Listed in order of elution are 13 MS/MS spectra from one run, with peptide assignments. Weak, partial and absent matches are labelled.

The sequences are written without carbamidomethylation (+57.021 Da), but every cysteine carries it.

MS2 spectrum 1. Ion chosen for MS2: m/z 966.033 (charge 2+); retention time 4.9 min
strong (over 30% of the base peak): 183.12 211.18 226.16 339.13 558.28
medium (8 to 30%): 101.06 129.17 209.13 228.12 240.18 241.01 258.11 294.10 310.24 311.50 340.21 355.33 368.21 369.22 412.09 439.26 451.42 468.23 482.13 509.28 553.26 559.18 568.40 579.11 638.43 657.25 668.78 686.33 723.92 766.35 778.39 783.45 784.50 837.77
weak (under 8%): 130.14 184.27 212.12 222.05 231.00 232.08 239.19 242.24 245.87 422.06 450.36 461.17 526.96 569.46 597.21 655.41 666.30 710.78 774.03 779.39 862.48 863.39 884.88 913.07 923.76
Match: KEPIQPETPQPKPSVQK
Probability correct: 0.98
What each peak is: 101.06 a1, 240.18 b2-18, 258.11 b2, 355.33 b3, 450.36 b4-18, 461.17 y4, 468.23 b4, 558.28 y5, 559.18 y5 isotope, 568.40 a5, 579.11 b5-17, 686.33 y6, 766.35 y7-17, 783.45 y7, 837.77 y15^2+

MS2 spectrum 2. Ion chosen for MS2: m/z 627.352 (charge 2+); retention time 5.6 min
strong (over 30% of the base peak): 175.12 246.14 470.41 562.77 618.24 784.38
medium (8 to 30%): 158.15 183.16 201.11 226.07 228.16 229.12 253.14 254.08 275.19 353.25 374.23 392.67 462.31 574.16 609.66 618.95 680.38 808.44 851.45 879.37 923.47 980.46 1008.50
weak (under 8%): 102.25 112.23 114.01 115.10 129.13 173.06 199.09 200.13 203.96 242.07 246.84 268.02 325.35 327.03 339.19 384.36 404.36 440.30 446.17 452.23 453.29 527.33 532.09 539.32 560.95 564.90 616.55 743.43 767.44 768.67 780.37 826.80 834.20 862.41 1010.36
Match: EALRPLQAEAR
Probability correct: 0.99
What each peak is: 158.15 y1-17, 173.06 a2, 175.12 y1, 183.16 b2-18, 201.11 b2, 228.16 y2-18, 229.12 y2-17, 246.14 y2, 392.67 y7^2+, 446.17 y4, 452.23 b4-18, 453.29 b4-17, 527.33 y9^2+, 539.32 a5, 562.77 y10^2+, 574.16 y5, 618.24 precursor-18^2+, 680.38 b6, 767.44 y7-17, 784.38 y7, 808.44 b7, 851.45 a8, 862.41 b8-17, 879.37 b8, 923.47 y8-17, 1008.50 b9

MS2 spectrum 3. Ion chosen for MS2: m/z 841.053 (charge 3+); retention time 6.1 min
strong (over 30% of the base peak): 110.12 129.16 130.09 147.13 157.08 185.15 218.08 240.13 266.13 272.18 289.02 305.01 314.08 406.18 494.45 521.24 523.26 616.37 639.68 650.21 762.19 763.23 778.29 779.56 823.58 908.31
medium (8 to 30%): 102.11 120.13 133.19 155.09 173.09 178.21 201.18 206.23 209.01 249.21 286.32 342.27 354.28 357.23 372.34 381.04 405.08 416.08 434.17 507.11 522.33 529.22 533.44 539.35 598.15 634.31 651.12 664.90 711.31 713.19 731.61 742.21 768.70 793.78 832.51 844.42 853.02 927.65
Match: LAEAHQQECCQKFEQLSESAK
Probability correct: 0.99
What each peak is: 110.12 imm H, 120.13 imm F, 147.13 y1, 157.08 a2, 185.15 b2, 218.08 y2, 305.01 y3, 314.08 b3, 416.08 y4-18, 434.17 y4, 521.24 y5, 522.33 y5 isotope, 634.31 y6, 650.21 b6, 651.12 b6 isotope, 713.19 y17^3+, 742.21 b12^2+, 762.19 y7, 768.70 b19^3+, 778.29 b7

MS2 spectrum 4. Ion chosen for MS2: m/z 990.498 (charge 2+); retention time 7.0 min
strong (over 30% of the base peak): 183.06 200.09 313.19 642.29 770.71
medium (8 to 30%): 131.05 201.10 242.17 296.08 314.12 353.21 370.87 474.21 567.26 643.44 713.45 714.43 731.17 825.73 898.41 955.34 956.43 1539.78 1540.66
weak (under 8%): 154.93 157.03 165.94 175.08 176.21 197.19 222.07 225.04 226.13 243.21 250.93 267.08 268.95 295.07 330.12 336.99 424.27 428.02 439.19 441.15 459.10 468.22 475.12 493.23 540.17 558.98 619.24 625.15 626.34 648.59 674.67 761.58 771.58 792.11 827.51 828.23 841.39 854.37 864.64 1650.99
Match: AQLQPGGTSGQGGQAPAGLER
Probability correct: 0.99
What each peak is: 157.03 y1-18, 175.08 y1, 183.06 b2-17, 200.09 b2, 295.07 b3-18, 296.08 b3-17, 313.19 b3, 424.27 b4-17, 441.15 b4, 474.21 y4, 567.26 a6, 642.29 y6, 643.44 y6 isotope, 713.45 y7, 714.43 y7 isotope, 770.71 y17^2+, 841.39 y8, 898.41 y9, 955.34 y10 or y20^2+, 1539.78 y17

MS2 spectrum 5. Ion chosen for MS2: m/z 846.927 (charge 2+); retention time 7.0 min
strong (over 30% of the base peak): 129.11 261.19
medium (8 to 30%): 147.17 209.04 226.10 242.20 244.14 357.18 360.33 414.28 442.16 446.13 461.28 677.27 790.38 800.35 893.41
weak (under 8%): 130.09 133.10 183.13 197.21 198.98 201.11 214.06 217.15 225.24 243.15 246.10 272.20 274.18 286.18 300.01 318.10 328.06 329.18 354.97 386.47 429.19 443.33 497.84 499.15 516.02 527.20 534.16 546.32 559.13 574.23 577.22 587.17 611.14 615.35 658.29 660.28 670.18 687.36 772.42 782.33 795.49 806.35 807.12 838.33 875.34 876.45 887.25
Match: LKDGLCLSESETVNK
Probability correct: 0.99
What each peak is: 129.11 y1-18, 147.17 y1, 225.24 b2-17, 242.20 b2, 244.14 y2-17, 261.19 y2, 329.18 a3, 357.18 b3, 360.33 y3, 414.28 b4, 461.28 y4, 677.27 y6, 687.36 b6, 772.42 a7, 782.33 b7-18, 790.38 y14^2+, 800.35 b7, 806.35 y7, 875.34 y8-18, 893.41 y8

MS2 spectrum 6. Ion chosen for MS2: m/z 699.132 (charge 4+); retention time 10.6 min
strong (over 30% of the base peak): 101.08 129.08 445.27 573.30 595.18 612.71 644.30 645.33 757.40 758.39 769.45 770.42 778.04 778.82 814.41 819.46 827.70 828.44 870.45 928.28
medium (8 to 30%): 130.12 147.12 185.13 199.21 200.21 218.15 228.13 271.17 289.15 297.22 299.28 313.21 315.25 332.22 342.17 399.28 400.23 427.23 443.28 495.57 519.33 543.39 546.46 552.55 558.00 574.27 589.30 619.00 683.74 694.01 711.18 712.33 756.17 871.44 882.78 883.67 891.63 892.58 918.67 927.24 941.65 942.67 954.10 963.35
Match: QCKPTIVSNSRDPAVQAAILAQLNAK
Probability correct: 0.99
What each peak is: 101.08 a1, 129.08 y1-18, 147.12 y1, 218.15 y2, 289.15 b2, 332.22 y3, 427.23 y4-18, 445.27 y4, 573.30 y5, 574.27 y5 isotope, 644.30 y6, 694.01 b12^2+, 757.40 y7, 778.04 b14^2+, 827.70 b15^2+, 870.45 y8, 871.44 y8 isotope, 883.67 y17^2+, 891.63 b16^2+, 927.24 b17^2+, 941.65 y9, 942.67 y9 isotope

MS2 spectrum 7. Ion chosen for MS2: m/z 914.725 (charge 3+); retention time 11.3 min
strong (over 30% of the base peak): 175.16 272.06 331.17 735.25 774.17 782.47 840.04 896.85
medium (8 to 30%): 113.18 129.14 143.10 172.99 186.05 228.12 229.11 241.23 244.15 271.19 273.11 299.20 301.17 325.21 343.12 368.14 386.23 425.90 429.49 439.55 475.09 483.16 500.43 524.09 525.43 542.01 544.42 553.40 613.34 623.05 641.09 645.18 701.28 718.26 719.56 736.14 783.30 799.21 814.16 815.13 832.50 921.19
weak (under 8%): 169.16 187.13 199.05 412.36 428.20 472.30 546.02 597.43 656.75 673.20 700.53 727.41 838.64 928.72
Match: GDVAGGLAMDIDNCSVM[Oxidation]AVDCEDRR
Probability correct: 0.85
What each peak is: 172.99 b2, 175.16 y1, 244.15 a3, 272.06 b3, 325.21 b4-18, 331.17 y2, 343.12 b4, 368.14 y5^2+, 428.20 y3-18, 718.26 y5-17, 735.25 y5, 736.14 y5 isotope, 814.16 y13^2+

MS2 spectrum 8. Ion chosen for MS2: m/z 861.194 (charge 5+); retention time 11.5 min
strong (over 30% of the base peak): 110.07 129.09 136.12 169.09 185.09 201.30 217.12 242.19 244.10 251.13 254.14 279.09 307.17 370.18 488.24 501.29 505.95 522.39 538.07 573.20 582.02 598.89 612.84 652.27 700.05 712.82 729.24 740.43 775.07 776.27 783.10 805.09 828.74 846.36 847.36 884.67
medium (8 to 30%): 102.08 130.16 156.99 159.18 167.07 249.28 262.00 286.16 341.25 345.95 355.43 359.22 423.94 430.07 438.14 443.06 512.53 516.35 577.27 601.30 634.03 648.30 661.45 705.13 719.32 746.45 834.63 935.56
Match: KLQDNFETDAVYDLPSSSEDQLLEHAEGQPVACNGHCK
Probability correct: 0.90
What each peak is: 110.07 imm H, 129.09 y1-18, 136.12 imm Y, 242.19 b2, 307.17 y2, 370.18 b3, 423.94 y7^2+, 438.14 b7^2+, 501.29 y4, 582.02 b10^2+, 712.82 b12^2+, 746.45 b6, 775.07 y6, 846.36 y7

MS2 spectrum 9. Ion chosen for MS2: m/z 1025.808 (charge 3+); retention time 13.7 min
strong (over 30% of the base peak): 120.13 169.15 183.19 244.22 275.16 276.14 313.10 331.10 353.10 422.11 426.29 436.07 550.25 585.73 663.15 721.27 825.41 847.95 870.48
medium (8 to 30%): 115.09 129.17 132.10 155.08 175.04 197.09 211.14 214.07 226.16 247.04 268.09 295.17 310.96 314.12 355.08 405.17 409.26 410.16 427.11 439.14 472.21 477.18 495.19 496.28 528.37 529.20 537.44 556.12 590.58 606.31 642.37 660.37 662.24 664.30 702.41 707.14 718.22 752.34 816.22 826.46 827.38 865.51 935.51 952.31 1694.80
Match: NCFQLYPVGGPSQFSTIYSLNM[Oxidation]EHNR
Probability correct: 0.90
What each peak is: 120.13 imm F, 175.04 y1, 247.04 a2, 275.16 b2, 405.17 b3-17, 422.11 b3, 426.29 y3, 550.25 b4, 590.58 y9^2+, 663.15 b5, 664.30 b5 isotope, 702.41 y5, 816.22 y6

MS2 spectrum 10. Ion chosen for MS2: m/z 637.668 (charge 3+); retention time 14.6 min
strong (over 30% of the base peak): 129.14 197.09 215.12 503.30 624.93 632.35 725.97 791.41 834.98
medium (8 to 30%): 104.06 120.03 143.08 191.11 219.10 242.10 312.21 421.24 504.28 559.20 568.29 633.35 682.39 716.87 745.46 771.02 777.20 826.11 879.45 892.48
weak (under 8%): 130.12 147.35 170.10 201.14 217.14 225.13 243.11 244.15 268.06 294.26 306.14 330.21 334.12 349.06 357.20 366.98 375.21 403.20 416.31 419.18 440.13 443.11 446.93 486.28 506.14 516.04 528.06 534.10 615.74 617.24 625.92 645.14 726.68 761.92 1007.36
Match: EISMSDLKDFLESIRK
Probability correct: 0.99
What each peak is: 104.06 imm M, 120.03 imm F, 129.14 y1-18, 215.12 a2, 225.13 b2-18, 312.21 b3-18, 330.21 b3, 416.31 y3, 443.11 b4-18, 446.93 y7^2+, 486.28 y4-17, 503.30 y4, 568.29 y9^2+, 624.93 y10^2+, 632.35 y5, 633.35 y5 isotope, 645.14 b6-18, 682.39 y11^2+, 716.87 y12-18^2+, 725.97 y12^2+, 745.46 y6, 791.41 y13^2+, 826.11 y14-18^2+, 834.98 y14^2+, 892.48 y7

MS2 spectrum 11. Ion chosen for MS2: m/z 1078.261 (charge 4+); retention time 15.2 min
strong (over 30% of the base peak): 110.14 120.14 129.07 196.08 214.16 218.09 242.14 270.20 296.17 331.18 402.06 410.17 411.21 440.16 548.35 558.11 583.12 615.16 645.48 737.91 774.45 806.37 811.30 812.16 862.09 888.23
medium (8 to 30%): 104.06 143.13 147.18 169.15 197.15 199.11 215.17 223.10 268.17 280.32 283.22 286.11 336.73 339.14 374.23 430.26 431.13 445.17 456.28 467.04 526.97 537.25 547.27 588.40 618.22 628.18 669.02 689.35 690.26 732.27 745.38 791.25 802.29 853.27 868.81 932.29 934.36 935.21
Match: QIADFMASTSHAVFPTSSMNVSMM[Oxidation]TPINDLHTADSLNLAK
Probability correct: 0.40
Other candidates: QIADFMASTSHAVFPTSSM[Oxidation]NVSMMTPINDLHTADSLNLAK (0.25); QIADFMASTSHAVFPTSSMNVSM[Oxidation]MTPINDLHTADSLNLAK (0.20)
Same sequence; the site is what is uncertain.
What each peak is under the best match: 104.06 imm M, 110.14 imm H, 120.14 imm F, 129.07 y1-18, 147.18 y1, 214.16 a2, 218.09 y2, 223.10 y4^2+, 242.14 b2, 331.18 y3, 410.17 b4-18, 445.17 y4, 547.27 a5, 645.48 y6, 811.30 y22^3+ or y15^2+, 862.09 y16^2+

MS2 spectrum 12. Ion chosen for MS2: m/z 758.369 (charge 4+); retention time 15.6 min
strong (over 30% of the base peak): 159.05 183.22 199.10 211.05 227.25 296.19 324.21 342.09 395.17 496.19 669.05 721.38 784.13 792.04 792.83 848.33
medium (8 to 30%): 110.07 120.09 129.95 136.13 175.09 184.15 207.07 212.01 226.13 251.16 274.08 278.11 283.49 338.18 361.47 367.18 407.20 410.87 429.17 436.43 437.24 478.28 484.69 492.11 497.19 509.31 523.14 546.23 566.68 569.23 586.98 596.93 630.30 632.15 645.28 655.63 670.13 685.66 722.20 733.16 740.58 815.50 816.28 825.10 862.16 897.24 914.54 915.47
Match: ASHVTPQPEDSWIPLLINAIDHCM[Oxidation]NR
Probability correct: 0.90
What each peak is: 110.07 imm H, 175.09 y1, 278.11 b3-18, 296.19 b3, 367.18 a4 or y5^2+, 395.17 b4, 496.19 b5, 497.19 b5 isotope, 630.30 y10^2+, 721.38 b7, 722.20 b7 isotope, 733.16 y5, 792.04 y13^2+, 848.33 y6

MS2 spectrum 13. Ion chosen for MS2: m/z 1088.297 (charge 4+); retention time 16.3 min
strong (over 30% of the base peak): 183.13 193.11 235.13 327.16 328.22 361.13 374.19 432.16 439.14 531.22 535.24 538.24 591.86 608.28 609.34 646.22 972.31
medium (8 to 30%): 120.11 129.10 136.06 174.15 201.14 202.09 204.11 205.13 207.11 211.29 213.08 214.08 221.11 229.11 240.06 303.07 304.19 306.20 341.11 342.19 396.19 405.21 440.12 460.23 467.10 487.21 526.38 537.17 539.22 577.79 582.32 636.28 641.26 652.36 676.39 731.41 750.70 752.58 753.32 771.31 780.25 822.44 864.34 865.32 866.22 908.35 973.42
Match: unidentified

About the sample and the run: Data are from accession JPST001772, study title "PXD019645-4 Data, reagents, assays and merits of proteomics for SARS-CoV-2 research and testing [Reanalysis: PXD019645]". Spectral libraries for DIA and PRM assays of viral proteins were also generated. Cell lysates digested, fractionated, analysed by LC-MS/MS on an Orbitrap Fusion Lumos. The digesting enzyme was trypsin. Instrument of acquisition: Orbitrap Fusion Lumos. Expect fragment mass errors of up to 0.5 m/z.